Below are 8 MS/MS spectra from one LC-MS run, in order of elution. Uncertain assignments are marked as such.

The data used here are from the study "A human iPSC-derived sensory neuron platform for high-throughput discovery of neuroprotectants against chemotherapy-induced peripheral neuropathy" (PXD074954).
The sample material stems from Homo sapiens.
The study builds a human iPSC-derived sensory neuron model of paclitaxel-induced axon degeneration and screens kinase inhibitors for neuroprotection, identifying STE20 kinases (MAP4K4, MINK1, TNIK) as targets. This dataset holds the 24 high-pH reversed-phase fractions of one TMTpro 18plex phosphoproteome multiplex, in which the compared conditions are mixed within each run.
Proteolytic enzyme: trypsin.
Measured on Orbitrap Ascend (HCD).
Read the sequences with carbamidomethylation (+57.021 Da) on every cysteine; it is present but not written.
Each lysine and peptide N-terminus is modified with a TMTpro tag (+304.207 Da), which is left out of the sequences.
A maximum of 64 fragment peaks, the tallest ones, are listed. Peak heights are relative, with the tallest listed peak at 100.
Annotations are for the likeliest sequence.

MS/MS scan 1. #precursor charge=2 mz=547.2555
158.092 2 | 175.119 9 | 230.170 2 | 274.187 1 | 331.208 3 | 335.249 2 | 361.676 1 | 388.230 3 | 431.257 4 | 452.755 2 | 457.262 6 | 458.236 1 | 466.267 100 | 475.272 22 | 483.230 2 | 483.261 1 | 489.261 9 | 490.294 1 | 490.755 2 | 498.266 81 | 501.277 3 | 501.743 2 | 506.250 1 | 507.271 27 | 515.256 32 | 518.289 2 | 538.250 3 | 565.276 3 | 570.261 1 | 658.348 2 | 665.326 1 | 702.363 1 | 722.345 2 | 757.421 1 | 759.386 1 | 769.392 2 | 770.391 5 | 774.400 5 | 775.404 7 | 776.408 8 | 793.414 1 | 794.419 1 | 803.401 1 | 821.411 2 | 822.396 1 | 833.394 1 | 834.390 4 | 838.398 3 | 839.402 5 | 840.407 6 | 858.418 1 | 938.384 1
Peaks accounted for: 158.092 y_1-NH3, 175.119 y_1, 274.187 y_2, 331.208 y_3, 431.257 b_2-H3PO4, 498.266 precursor-H3PO4^2, 501.277 y_5-CH4SO, 515.256 precursor-CH4SO^2, 518.289 b_3-H3PO4, 538.250 precursor-H2O^2, 565.276 y_5, 665.326 b_4-H3PO4, 722.345 b_5-H3PO4, 821.411 b_6-H3PO4
Putative peptide: GS(ph)SM(ox)GVR
Probability correct: 98%
Close rivals: none in contention
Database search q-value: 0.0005
Source protein: Serine/threonine-protein kinase TAO1 (TAOK1, Q7L7X3)
Stretches of unproven order: G1-S2, S3-M4

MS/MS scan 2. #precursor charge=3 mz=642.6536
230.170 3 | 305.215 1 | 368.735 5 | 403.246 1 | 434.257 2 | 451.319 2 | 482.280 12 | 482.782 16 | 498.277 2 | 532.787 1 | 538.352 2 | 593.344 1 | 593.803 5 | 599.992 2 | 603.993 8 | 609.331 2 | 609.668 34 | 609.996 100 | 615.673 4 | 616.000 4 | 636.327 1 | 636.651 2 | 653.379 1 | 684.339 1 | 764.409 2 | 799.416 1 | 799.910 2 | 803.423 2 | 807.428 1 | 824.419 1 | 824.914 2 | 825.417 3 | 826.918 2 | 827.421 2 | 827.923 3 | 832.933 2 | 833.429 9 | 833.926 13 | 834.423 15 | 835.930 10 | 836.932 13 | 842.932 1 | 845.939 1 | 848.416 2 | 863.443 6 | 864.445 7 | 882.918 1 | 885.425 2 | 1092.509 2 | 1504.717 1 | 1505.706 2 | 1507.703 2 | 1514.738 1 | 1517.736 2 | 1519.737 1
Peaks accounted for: 305.215 intact tag, 368.735 y_3^2, 451.319 y_1, 498.277 y_6^2, 532.787 y_7-H3PO4^2, 609.996 precursor-H3PO4^3, 636.651 precursor-H2O^3, 684.339 y_10-H3PO4^2, 764.409 b_5, 833.429 b_6-H3PO4, 1092.509 b_9-H3PO4
Putative peptide: GVSSES(ph)SGDREK
Probability correct: 85%
Close rivals: none in contention
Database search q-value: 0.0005
Source protein: Splicing factor 3B subunit 2 (SF3B2, Q13435)
Stretches of unproven order: G1-E5, S7-D9, R10-E11

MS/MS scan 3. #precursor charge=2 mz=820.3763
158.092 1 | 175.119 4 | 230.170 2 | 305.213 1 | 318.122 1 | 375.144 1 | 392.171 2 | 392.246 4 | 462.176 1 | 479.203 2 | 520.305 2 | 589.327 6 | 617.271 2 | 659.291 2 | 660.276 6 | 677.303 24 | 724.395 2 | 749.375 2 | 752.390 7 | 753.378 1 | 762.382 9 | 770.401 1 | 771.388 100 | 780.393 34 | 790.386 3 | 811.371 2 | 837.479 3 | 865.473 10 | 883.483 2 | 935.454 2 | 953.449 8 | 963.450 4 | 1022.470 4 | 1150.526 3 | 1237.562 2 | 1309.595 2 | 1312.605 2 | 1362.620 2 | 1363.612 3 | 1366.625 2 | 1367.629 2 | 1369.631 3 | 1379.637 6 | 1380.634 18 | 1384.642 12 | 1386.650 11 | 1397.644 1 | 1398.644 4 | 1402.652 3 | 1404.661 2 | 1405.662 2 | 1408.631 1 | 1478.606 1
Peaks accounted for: 158.092 y_1-NH3, 175.119 y_1, 305.213 intact tag, 318.122 y_2-NH3, 375.144 y_3-NH3, 392.171 y_3, 392.246 b_1, 462.176 y_4-NH3, 479.203 y_4, 520.305 b_2, 589.327 b_3-H3PO4, 659.291 y_6-H2O, 660.276 y_6-NH3, 677.303 y_6, 752.390 b_4-H3PO4, 771.388 precursor-H3PO4^2, 790.386 y_7, 811.371 precursor-H2O^2, 865.473 b_5-H3PO4, 935.454 a_5, 953.449 y_8, 963.450 b_5, 1022.470 y_9-H3PO4, 1150.526 y_10-H3PO4
Putative peptide: SQS(ph)YIPTSGCR
Probability correct: 99%
Close rivals: none in contention
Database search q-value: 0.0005
Source protein: Pleckstrin homology domain-containing family A member 2 (PLEKHA2, Q9HB19)
Stretches of unproven order: P6-T7, G9-C10

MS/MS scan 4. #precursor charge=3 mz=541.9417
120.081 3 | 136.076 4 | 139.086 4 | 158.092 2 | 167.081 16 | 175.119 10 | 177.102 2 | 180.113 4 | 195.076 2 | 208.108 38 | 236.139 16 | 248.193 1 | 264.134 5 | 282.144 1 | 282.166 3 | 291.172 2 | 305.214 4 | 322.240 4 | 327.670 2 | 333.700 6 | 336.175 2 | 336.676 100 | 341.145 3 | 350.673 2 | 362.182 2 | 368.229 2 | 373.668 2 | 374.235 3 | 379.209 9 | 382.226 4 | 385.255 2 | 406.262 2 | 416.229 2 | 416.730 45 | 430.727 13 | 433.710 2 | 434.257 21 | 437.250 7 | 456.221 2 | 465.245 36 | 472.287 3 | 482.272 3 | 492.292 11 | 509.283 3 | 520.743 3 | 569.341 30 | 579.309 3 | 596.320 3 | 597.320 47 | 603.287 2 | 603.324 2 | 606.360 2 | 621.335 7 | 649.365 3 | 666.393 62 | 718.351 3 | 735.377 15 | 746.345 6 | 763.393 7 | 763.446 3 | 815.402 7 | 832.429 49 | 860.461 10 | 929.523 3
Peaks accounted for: 136.076 imm Y, 158.092 y_1-NH3, 175.119 y_1, 264.134 PPS-H2O internal, 282.144 PPS internal, 305.214 intact tag, 333.700 y_6^2, 368.229 y_3-NH3, 382.226 y_7^2, 385.255 y_3, 406.262 a_1, 434.257 b_1, 472.287 y_4, 509.283 precursor-H3PO4^3, 569.341 y_5, 579.309 b_2-H2O, 597.320 b_2, 649.365 y_6-NH3, 666.393 y_6, 763.393 b_4-H3PO4, 763.446 y_7, 929.523 y_9-H3PO4
Putative peptide: EYPS(ph)PPPSPLR
Probability correct: 99%
Close rivals: none in contention
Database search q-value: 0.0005
Source protein: Protein TANC2 (TANC2, Q9HCD6)
Stretches of unproven order: P3-S4, P9-L10

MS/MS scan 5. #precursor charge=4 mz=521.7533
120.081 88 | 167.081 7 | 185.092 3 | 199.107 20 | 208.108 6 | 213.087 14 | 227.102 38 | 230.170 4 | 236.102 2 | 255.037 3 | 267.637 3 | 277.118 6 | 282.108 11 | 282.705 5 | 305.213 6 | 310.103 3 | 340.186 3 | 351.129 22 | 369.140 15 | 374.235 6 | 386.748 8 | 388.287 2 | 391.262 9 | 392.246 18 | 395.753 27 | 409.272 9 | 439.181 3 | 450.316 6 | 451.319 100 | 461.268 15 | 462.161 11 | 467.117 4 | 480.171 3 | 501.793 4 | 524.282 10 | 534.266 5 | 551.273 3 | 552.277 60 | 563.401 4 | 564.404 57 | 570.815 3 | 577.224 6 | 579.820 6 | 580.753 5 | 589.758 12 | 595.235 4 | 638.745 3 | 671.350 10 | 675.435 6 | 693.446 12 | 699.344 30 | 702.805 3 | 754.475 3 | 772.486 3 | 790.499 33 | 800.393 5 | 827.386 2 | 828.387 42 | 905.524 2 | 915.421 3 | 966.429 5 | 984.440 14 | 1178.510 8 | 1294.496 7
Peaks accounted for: 120.081 imm F, 185.092 PD-CO internal, 199.107 PE-CO internal, 213.087 PD internal, 227.102 PE internal, 255.037 SS(ph) internal, 277.118 FE internal, 282.705 y_2^2, 305.213 intact tag, 340.186 PEL internal, 386.748 y_4-H2O^2, 392.246 b_1, 395.753 y_4^2, 439.181 PDPE internal, 451.319 y_1, 467.117 SS(ph)PD internal, 501.793 y_6^2, 524.282 a_2, 534.266 b_2-H2O, 552.277 b_2, 564.404 y_2, 579.820 y_8-H3PO4^2, 671.350 a_3, 675.435 y_3-H2O, 693.446 y_3, 699.344 b_3, 772.486 y_4-H2O, 790.499 y_4, 800.393 a_4, 828.387 b_4, 905.524 y_5, 915.421 b_5, 984.440 b_6-H3PO4, 1294.496 b_8
Putative peptide: SCFESS(ph)PDPELK
Probability correct: 98%
Close rivals: none in contention
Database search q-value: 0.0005
Source protein: Serine/arginine repetitive matrix protein 2 (SRRM2, Q9UQ35)
Stretches of unproven order: none

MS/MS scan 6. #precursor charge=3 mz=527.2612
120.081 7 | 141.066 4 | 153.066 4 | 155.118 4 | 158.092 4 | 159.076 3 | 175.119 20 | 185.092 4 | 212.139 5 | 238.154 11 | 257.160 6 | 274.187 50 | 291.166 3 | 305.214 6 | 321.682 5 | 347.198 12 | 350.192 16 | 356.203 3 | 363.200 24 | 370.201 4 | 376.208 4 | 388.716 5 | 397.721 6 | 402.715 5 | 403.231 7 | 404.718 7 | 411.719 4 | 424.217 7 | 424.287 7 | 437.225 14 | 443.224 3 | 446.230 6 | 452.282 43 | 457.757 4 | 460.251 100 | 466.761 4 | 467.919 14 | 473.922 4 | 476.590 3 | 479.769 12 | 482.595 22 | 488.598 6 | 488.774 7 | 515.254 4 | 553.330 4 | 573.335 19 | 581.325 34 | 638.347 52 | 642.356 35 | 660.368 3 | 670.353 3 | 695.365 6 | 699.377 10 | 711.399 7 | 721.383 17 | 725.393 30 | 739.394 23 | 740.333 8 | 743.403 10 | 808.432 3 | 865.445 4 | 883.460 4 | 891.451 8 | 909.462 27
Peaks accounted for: 120.081 imm F, 141.066 GT-H2O internal, 158.092 y_1-NH3, 159.076 GT internal, 175.119 y_1, 257.160 y_2-NH3, 274.187 y_2, 305.214 intact tag, 321.682 y_6-H3PO4^2, 403.231 y_3, 424.287 a_1, 443.224 y_4-NH3, 452.282 b_1, 460.251 y_4, 553.330 a_2, 573.335 y_5, 581.325 b_2, 638.347 b_3, 642.356 y_6-H3PO4, 711.399 a_4, 721.383 b_4-H2O, 739.394 b_4, 740.333 y_6, 743.403 y_7-H3PO4, 909.462 b_6-H3PO4
Putative peptide: FEGTTS(ph)LGEVR
Probability correct: 95%
Close rivals: none in contention
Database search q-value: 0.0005
Source protein: Vacuolar protein sorting-associated protein 26B (VPS26B, Q4G0F5)
Stretches of unproven order: none

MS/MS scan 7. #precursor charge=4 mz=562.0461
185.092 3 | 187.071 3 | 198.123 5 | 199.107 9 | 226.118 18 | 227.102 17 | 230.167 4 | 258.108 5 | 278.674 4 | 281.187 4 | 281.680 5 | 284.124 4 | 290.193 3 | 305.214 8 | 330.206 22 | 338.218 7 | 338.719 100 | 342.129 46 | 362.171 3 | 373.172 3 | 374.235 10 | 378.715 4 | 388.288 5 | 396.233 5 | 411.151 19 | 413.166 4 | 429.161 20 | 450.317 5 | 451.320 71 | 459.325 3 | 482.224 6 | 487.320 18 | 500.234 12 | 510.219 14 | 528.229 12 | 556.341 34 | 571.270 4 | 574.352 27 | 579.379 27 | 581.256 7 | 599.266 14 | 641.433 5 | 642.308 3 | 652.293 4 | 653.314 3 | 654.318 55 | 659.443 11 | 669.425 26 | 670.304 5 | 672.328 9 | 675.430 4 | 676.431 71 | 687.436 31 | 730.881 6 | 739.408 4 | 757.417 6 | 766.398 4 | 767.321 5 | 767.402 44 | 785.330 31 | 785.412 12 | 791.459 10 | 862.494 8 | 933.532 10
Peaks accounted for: 187.071 AD internal, 198.123 PQ-CO internal, 199.107 PE-CO internal, 226.118 PQ internal, 227.102 PE internal, 258.108 AAD internal, 281.680 y_2-NH3^2, 284.124 ADP internal, 290.193 y_2^2, 305.214 intact tag, 330.206 y_3-NH3^2, 338.719 y_3^2, 342.129 PED internal, 373.172 DSVA internal, 396.233 y_4^2, 429.161 PEDS internal, 451.320 y_1, 487.320 b_2-H3PO4, 528.229 PEDSV internal, 574.352 b_3-H3PO4, 579.379 y_2, 599.266 PEDSVA internal, 654.318 b_3-H2O, 672.328 b_3, 676.431 y_3, 687.436 b_4-H3PO4, 730.881 y_11^2, 757.417 a_4, 767.402 b_4-H2O, 785.412 b_4, 791.459 y_4, 862.494 y_5, 933.532 y_6
Putative peptide: S(ph)LSIPEDSVAADPQK
Probability correct: 98%
Close rivals: none in contention
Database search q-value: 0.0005
Source protein: Isoform 6 of Spermatogenesis-associated protein 13 (SPATA13, Q96N96-6)
Stretches of unproven order: S1-S3, P5-V9

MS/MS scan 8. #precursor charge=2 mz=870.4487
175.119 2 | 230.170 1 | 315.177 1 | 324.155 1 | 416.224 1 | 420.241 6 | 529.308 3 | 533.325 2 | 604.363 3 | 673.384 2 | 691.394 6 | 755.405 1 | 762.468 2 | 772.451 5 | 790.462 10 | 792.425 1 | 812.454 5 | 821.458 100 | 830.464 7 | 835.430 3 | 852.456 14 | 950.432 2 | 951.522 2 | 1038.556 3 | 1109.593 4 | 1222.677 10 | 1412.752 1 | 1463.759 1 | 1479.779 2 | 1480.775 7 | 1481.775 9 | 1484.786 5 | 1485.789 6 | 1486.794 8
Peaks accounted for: 175.119 y_1, 315.177 y_3-H3PO4, 324.155 PPE internal, 416.224 y_4-H3PO4, 420.241 b_1, 529.308 y_5-H3PO4, 533.325 b_2, 604.363 b_3, 673.384 b_4-H2O, 691.394 b_4, 755.405 y_7-H3PO4, 762.468 a_5, 772.451 b_5-H2O, 790.462 b_5, 821.458 precursor-H3PO4^2, 852.456 y_8-H3PO4, 950.432 y_8, 951.522 y_9-H3PO4, 1038.556 y_10-H3PO4, 1109.593 y_11-H3PO4, 1222.677 y_12-H3PO4
Putative peptide: DLASVPPELTAS(ph)R
Probability correct: 80%
Close rivals: DLASVPPELT(ph)ASR - 15%
These differ only in where the modification sits.
Source protein: Segment polarity protein dishevelled homolog DVL-3 (DVL3, Q92997)